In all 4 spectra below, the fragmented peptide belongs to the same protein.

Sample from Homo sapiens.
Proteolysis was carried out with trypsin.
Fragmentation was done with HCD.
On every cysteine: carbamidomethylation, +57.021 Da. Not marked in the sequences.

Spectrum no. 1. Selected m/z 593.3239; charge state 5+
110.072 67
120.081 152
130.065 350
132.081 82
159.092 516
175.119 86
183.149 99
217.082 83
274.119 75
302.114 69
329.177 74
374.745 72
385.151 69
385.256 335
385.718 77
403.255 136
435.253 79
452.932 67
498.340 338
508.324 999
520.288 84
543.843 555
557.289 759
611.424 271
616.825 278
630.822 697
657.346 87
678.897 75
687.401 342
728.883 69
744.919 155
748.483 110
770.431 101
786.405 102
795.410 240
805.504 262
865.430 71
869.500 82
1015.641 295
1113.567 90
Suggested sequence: PTAIHHIVEDFLTDWTAPIGHILPLR [99%]
Ion assignments:
110.072 67 Imm-H
120.081 152 Imm-F
130.065 350 n/a
132.081 82 n/a
159.092 516 Imm-W
175.119 86 y1
183.149 99 n/a
217.082 83 internal-TD
274.119 75 internal-DW-28
302.114 69 internal-DW
329.177 74 b6^2
374.745 72 y6^2
385.151 69 n/a
385.256 335 y3
385.718 77 b7^2
403.255 136 y7^2
435.253 79 b8^2
452.932 67 n/a
498.340 338 y4
508.324 999 y9^2
520.288 84 b5
543.843 555 y10^2
557.289 759 b10^2
611.424 271 y5
616.825 278 n/a
630.822 697 b11^2
657.346 87 b6
678.897 75 y12-17^2
687.401 342 y12^2
728.883 69 b13-18^2
744.919 155 y13^2
748.483 110 y6
770.431 101 b7
786.405 102 n/a
795.410 240 n/a
805.504 262 y7
865.430 71 n/a
869.500 82 b8
1015.641 295 y9
1113.567 90 b10

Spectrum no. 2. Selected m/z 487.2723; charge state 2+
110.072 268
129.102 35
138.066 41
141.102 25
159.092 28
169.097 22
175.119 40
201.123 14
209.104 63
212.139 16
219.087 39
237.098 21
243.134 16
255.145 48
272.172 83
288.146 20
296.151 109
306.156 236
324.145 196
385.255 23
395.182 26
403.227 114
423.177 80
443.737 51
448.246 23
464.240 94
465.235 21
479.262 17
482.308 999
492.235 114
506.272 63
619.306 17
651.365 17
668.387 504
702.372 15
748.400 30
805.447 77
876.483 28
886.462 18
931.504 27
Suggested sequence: PAHWPLPR [99%]
Ion assignments:
110.072 268 Imm-H
129.102 35 n/a
138.066 41 n/a
141.102 25 a2
159.092 28 Imm-W
169.097 22 b2
175.119 40 y1
201.123 14 n/a
209.104 63 internal-AH
212.139 16 n/a
219.087 39 n/a
237.098 21 n/a
243.134 16 n/a
255.145 48 y2-17
272.172 83 y2
288.146 20 b3-18
296.151 109 internal-HW-28
306.156 236 b3
324.145 196 internal-HW
385.255 23 y3
395.182 26 internal-AHW
403.227 114 y6^2
423.177 80 n/a
443.737 51 n/a
448.246 23 n/a
464.240 94 a4
465.235 21 n/a
479.262 17 n/a
482.308 999 y4
492.235 114 b4
506.272 63 n/a
619.306 17 n/a
651.365 17 y5-17
668.387 504 y5
702.372 15 b6
748.400 30 n/a
805.447 77 y6
876.483 28 y7
886.462 18 n/a
931.504 27 n/a

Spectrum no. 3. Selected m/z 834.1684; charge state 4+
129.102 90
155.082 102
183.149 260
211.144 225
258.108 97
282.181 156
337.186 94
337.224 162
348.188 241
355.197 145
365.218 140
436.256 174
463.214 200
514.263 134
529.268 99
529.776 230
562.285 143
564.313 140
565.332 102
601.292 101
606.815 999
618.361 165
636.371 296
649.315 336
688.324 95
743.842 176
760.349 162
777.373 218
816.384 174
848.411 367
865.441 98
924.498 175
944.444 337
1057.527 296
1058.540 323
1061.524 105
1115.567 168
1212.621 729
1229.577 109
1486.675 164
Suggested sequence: RLEDSSQQLGDQEPLGSPLAPGPLAQSVDSNK [99%]
Ion assignments:
129.102 90 y1-18
155.082 102 internal-PG
183.149 260 internal-PL-28
211.144 225 internal-PL
258.108 97 internal-QE
282.181 156 internal-PLA
337.186 94 n/a
337.224 162 n/a
348.188 241 y3
355.197 145 internal-PLGS
365.218 140 internal-PGPL
436.256 174 internal-PLAPG
463.214 200 y4
514.263 134 b4
529.268 99 b9^2
529.776 230 y10^2
562.285 143 y5
564.313 140 internal-PGPLAQ
565.332 102 internal-PLGSPL
601.292 101 b5
606.815 999 y12^2
618.361 165 n/a
636.371 296 n/a
649.315 336 y6
688.324 95 b6
743.842 176 b13^2
760.349 162 y7-17
777.373 218 y7
816.384 174 b7
848.411 367 y8
865.441 98 n/a
924.498 175 y19^2
944.444 337 b8
1057.527 296 b9
1058.540 323 y10
1061.524 105 b20^2
1115.567 168 y11
1212.621 729 y12
1229.577 109 b11
1486.675 164 b13

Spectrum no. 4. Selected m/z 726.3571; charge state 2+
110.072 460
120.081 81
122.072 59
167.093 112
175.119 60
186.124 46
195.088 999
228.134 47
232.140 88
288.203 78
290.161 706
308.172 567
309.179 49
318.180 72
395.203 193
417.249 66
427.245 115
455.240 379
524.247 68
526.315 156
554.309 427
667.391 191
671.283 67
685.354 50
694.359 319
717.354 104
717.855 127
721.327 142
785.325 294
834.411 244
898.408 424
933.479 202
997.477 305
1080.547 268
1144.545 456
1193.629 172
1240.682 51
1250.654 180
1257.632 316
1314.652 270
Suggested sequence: HGLFVINM(ox)EYGR [99%]
Ion assignments:
110.072 460 Imm-H
120.081 81 Imm-F
122.072 59 n/a
167.093 112 a2
175.119 60 y1
186.124 46 n/a
195.088 999 b2
228.134 47 internal-IN
232.140 88 y2
288.203 78 n/a
290.161 706 b3-18
308.172 567 b3
309.179 49 n/a
318.180 72 internal-GLF
395.203 193 y3
417.249 66 internal-GLFV
427.245 115 a4
455.240 379 b4
524.247 68 y4
526.315 156 a5
554.309 427 b5
667.391 191 b6
671.283 67 y5
685.354 50 n/a
694.359 319 prec-64^2
717.354 104 prec-18^2
717.855 127 prec-18^2 isotope
721.327 142 y6-64
785.325 294 y6
834.411 244 y7-64
898.408 424 y7
933.479 202 y8-64
997.477 305 y8
1080.547 268 y9-64
1144.545 456 y9
1193.629 172 y10-64
1240.682 51 n/a
1250.654 180 y11-64
1257.632 316 y10
1314.652 270 y11

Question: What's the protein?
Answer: FAD-dependent oxidoreductase domain-containing protein 2 (FOXRED2, Q8IWF2).

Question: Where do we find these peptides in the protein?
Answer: HGLFVINMEYGR (490-501), PAHWPLPR (549-556), PTAIHHIVEDFLTDWTAPIGHILPLR (557-582), RLEDSSQQLGDQEPLGSPLAPGPLAQSVDSNK (650-681).

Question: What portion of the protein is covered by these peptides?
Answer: 11% of the sequence (78 out of 684 residues).